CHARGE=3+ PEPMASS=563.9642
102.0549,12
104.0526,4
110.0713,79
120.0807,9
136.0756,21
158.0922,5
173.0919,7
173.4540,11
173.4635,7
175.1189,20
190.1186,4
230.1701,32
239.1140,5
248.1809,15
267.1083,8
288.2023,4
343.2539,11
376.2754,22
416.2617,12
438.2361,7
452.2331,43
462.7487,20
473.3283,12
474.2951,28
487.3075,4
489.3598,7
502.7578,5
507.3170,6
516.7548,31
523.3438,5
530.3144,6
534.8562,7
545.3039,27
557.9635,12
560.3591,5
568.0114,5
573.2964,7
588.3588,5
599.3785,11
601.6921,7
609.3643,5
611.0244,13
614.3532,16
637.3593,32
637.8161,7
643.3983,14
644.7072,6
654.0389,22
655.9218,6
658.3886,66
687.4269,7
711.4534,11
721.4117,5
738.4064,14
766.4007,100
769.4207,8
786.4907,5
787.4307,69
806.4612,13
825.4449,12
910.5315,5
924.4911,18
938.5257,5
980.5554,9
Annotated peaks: 175.12 (y1 +R), 288.20 (y2 +L), 416.26 (y3 +Q), 545.30 (y4 +E), 658.39 (y5 +L), 787.43 (y6 +E), 924.49 (y7 +H), 462.75 (y7^2), 343.25 (b1 +[TMT6plex]-L), 474.30 (b2 +M), 637.36 (b3 +Y), 766.40 (b4 +E), 452.23 (b5^2 +H), 516.75 (b6^2 +E), 573.30 (b7^2 +L), 637.82 (b8^2 +E), 158.09 (y1-NH3), 769.42 (y6-H2O), 609.36 (a3), 738.41 (a4), 557.96 (parent-H2O^3), 239.11 (internal EH-CO), 267.11 (internal EH), 102.05 (immonium E), 104.05 (immonium M), 110.07 (immonium H), 136.08 (immonium Y), 230.17 (cleaved tag)
Best match: [TMT6plex]-LMYEHELEQLR
Probability correct: 99%
Could also be: none in contention
Modifications: a TMT 6/10/11-plex tag on the N-terminus
Formula: C72[13C]4H121N18[15N]O22S
Calculated monoisotopic mass: 1688.8759 Da
Error: -3.0 ppm
Backbone bonds with an ion: 10 of 10
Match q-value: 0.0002
Source protein: Kinesin-like protein KIF13B (KIF13B, Q9NQT8)
Position in protein: 631-641
Protein's organism: Homo sapiens
Precursor neutral mass: 1688.871 Da
Residues whose order the peaks leave open: none

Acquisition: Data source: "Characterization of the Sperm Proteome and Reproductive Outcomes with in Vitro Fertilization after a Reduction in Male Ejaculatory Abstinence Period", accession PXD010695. Sample organism: Homo sapiens. Experimental condition: material: sperm from semen; clinical group: normal. Digested with trypsin. Mass spectrometer: Orbitrap Fusion. Fragmentation method: HCD.